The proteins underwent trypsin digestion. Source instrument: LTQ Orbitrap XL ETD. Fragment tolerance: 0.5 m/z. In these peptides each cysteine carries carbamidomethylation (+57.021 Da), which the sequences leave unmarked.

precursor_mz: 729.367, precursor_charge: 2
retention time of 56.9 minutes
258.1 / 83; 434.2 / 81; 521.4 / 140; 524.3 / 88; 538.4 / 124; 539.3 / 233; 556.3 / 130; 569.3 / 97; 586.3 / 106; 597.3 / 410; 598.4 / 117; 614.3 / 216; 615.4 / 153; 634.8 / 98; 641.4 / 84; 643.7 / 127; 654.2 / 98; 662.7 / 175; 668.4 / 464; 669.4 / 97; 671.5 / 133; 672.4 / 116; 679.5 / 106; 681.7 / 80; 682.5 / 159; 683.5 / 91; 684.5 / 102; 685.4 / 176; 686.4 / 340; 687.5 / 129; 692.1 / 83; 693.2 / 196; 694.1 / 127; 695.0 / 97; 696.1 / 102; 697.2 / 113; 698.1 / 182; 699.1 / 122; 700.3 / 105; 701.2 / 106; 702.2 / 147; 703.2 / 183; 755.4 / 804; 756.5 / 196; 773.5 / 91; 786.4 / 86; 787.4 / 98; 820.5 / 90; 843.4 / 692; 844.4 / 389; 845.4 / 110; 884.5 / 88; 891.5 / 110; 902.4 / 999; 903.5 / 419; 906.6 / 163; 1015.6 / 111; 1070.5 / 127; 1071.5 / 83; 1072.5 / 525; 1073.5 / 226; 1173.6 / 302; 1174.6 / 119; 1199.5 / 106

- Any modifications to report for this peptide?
  None to report.

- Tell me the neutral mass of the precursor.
  Multiplying (m/z − 1.00728) by 2 gives a neutral mass of 1456.719 Da.

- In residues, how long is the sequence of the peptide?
  14 residues in total.

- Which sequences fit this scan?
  {"GNLTGLFSAYEGTK": 0.99}

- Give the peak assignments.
  434.2 y4, 538.4 b6-H2O, 539.3 b6-NH3, 556.3 b6, 597.3 y5, 598.4 y5 M+1, 668.4 y6, 669.4 y6 M+1, 685.4 b7-H2O, 686.4 b7-NH3, 687.5 b7-NH3 M+1, 703.2 b7, 755.4 y7, 756.5 y7 M+1, 843.4 b9-H2O, 844.4 b9-H2O M+1, 902.4 y8, 903.5 y8 M+1, 1015.6 y9, 1072.5 y10, 1073.5 y10 M+1, 1173.6 y11, 1174.6 y11 M+1

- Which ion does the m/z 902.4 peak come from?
  The signal at m/z 902.4 corresponds to y8, namely the last 8 residues (FSAYEGTK), charge 1+.

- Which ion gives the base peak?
  m/z 902.4: y8, the last 8 residues (FSAYEGTK), charge 1+.